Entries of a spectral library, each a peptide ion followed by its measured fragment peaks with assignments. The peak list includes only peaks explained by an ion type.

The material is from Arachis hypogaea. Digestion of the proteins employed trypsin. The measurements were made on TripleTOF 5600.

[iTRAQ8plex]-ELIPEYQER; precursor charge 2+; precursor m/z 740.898
136.08 [37] immonium Y
175.12 [69] y1
305.21 [52] whole tag
519.34 [30] a2
547.33 [95] b2
595.28 [69] y4
632.42 [25] a3
660.43 [114] b3
821.38 [134] y6
886.52 [43] b5
1047.54 [112] y8
1177.64 [55] b7
1480.79 [999] precursor
How sure: high, 99%

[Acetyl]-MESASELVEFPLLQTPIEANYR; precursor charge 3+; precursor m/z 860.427
174.06 [395] b1
175.12 [309] y1
372.12 [999] b3-H2O
390.14 [239] b3
443.17 [573] b4-H2O
461.17 [413] b4
523.26 [534] y4
553.33 [247] internal-PLLQT
652.29 [238] y5
790.31 [367] b7
845.41 [291] y7-NH3
862.44 [330] y7
963.50 [790] y8
1073.56 [290] y9-H2O
1074.51 [271] y9-NH3
1091.56 [327] y9
1204.63 [241] y10
1396.74 [231] y12-H2O
1397.74 [247] y12-NH3
1414.77 [463] y12
1561.84 [296] y13
How sure: high, 99%